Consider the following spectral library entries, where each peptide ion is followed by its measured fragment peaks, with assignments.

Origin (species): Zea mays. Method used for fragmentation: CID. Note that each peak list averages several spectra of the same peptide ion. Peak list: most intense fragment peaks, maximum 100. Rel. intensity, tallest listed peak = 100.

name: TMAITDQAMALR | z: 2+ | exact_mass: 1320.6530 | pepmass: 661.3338
m/z (Th) | Int. | Ion
205.096 | 8 | a2
233.091 | 16 | b2
304.126 | 29 | b3
359.233 | 6 | y3
389.214 | 9 | a4
417.209 | 9 | b4
490.271 | 11 | y4
517.291 | 4 | 
518.257 | 4 | b5
561.308 | 17 | y5
610.796 | 4 | y11 2+
652.318 | 5 | p-H2O 2+
652.823 | 5 | p-H2O 2+ 13C
689.367 | 21 | y6
804.391 | 38 | y7
820.374 | 18 | 
858.403 | 7 | 
887.424 | 3 | y8-H2O
905.437 | 100 | y8
968.547 | 4 | 
1018.521 | 30 | y9
1089.557 | 45 | y10
Conf.: firm

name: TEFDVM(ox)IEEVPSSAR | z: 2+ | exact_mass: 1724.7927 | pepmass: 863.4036
m/z (Th) | Int. | Ion
420.212 | 5 | y4
493.184 | 25 | b4
509.199 | 6 | int FDVM(ox)
517.265 | 100 | y5
564.260 | 10 | a5
592.252 | 22 | b5
616.332 | 25 | y6
617.802 | 7 | 
622.287 | 7 | 
717.345 | 6 | 
721.273 | 8 | b6-H2O
739.285 | 25 | b6
745.373 | 23 | y7
748.348 | 21 | y13 2+
831.396 | 10 | p-CH4SO 2+
852.369 | 21 | b7
854.385 | 12 | p-H2O 2+
854.887 | 14 | p-NH3 2+
874.415 | 48 | y8
979.426 | 4 | 
981.414 | 11 | b8
987.496 | 28 | y9
1070.532 | 7 | y10-CH4SO
1110.453 | 10 | b9
1134.531 | 32 | y10
1209.519 | 12 | b10
1233.602 | 7 | y11
1234.616 | 20 | 
Conf.: firm

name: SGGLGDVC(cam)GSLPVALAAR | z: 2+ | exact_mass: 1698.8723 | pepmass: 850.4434
m/z (Th) | Int. | Ion
287.164 | 9 | a4
315.160 | 8 | b4
317.187 | 17 | y3
430.271 | 12 | y4
469.196 | 24 | b6-H2O
487.207 | 34 | b6
501.306 | 20 | y5
514.242 | 26 | 
548.773 | 18 | 
558.279 | 27 | a7
568.263 | 21 | b7-H2O
586.273 | 44 | b7
697.425 | 100 | y7
728.294 | 10 | b8-H2O
746.304 | 24 | b8
749.895 | 7 | y15 2+
778.404 | 12 | y16 2+
803.324 | 9 | b9
810.506 | 27 | y8
841.425 | 17 | p-H2O 2+
853.396 | 24 | 
872.343 | 10 | b10-H2O
890.356 | 13 | b10
897.540 | 19 | y9
954.560 | 62 | y10
985.428 | 17 | b11-H2O
1003.439 | 19 | b11
1074.526 | 25 | 
1096.542 | 20 | 
1114.589 | 69 | y11
1187.609 | 16 | 
1213.657 | 14 | y12
1385.698 | 9 | y14
Conf.: firm

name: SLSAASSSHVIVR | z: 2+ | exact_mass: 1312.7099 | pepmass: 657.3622
m/z (Th) | Int. | Ion
270.137 | 10 | b3-H2O
288.148 | 14 | b3
341.167 | 12 | b4-H2O
387.264 | 19 | y3
478.258 | 7 | y9 2+
548.791 | 19 | y11-NH3 2+
557.299 | 51 | y11 2+
557.798 | 55 | y11 2+ 13C
623.382 | 12 | y5
625.395 | 6 | 
648.348 | 13 | p-H2O 2+
649.351 | 13 | 
710.428 | 32 | y6
797.459 | 18 | y7
798.451 | 19 | 
828.387 | 12 | b9
884.480 | 100 | y8
927.440 | 11 | b10
955.513 | 55 | y9
1026.546 | 41 | y10
1040.523 | 9 | b11
1113.588 | 52 | y11
1115.595 | 21 | 
Conf.: firm